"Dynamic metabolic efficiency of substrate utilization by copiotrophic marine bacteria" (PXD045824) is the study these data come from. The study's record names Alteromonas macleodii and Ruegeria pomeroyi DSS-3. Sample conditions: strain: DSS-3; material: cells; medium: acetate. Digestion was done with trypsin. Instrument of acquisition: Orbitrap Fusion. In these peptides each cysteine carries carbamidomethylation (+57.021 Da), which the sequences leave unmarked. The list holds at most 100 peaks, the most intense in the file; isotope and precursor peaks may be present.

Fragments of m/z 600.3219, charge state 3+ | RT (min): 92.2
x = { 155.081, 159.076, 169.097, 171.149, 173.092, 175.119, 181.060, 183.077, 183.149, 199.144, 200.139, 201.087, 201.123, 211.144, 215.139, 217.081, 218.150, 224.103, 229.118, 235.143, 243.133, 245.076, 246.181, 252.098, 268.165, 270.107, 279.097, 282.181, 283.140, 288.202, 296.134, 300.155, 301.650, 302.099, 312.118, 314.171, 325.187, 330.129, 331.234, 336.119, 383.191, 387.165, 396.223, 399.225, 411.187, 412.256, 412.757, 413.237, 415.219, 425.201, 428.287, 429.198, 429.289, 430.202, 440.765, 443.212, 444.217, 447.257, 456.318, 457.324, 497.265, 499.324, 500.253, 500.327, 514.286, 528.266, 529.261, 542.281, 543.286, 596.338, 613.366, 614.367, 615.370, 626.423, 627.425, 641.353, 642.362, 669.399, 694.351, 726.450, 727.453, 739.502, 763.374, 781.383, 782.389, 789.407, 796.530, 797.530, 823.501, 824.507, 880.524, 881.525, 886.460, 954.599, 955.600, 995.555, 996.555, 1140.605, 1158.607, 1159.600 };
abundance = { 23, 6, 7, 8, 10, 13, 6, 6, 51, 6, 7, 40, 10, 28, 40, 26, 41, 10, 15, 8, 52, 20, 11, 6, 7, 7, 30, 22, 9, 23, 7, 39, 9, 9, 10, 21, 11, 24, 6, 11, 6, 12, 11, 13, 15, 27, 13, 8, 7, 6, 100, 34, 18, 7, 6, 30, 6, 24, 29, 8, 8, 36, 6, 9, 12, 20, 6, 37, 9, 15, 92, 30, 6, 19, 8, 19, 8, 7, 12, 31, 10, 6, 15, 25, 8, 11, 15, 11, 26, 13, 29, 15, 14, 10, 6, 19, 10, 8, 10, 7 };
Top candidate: IEAEVVYDGPINAPIAK
Estimated probability: 0.99
Mods: none; Chemical formula: C82H131N19O26; Theoretical neutral mass: 1797.9513 Da; Matched intensity: 73%; Bonds covered: 14 of 16; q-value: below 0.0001; Protein: serine-type D-Ala-D-Ala carboxypeptidase (SPO2739, Q5LPW0); Residues: 317-333; Species: Ruegeria pomeroyi
Labelled peaks: internal GP (155.081) | internal AP (169.097) | internal VV-CO (171.149) | internal EA-CO (173.092) | internal EA-H2O (183.077) | internal PI-CO (183.149) | internal VV (199.144) | y2-H2O (200.139) | internal EA (201.087) | y2-NH3 (201.123) | internal PI (211.144) | a2 (215.139) | y2 (218.150) | internal EV (229.118) | b2 (243.133) | internal GPI (268.165) | internal DGP (270.107) | internal YD (279.097) | internal API (282.181) | internal NAP (283.140) | internal AEV (300.155) | internal EAE-H2O (312.118) | b3 (314.171) | internal PIN (325.187) | internal EAE (330.129) | y3 (331.234) | internal YDG (336.119) | internal DGPI (383.191) | internal PINA (396.223) | internal AEVV (399.225) | y8^2+ (412.256) | y8^2+ 13C (412.757) | a4 (415.219) | b4-H2O (425.201) | y4 (428.287) | internal EAEV (429.198) | y4 13C (429.289) | internal EAEV 13C (430.202) | y9^2+ (440.765) | b4 (443.212) | b4 13C (444.217) | y5 (499.324) | y5 13C (500.327) | a5 (514.286) | b5 (542.281) | b5 13C (543.286) | y6-NH3 (596.338) | y6 (613.366) | y6 13C (614.367) | y6 13C2 (615.370) | b6 (641.353) | b6 13C (642.362) | y7 (726.450) | y7 13C (727.453) | y8 (823.501) | y8 13C (824.507) | y9 (880.524) | y9 13C (881.525) | y10 (995.555) | y10 13C (996.555) | y11-H2O (1140.605) | y11 (1158.607)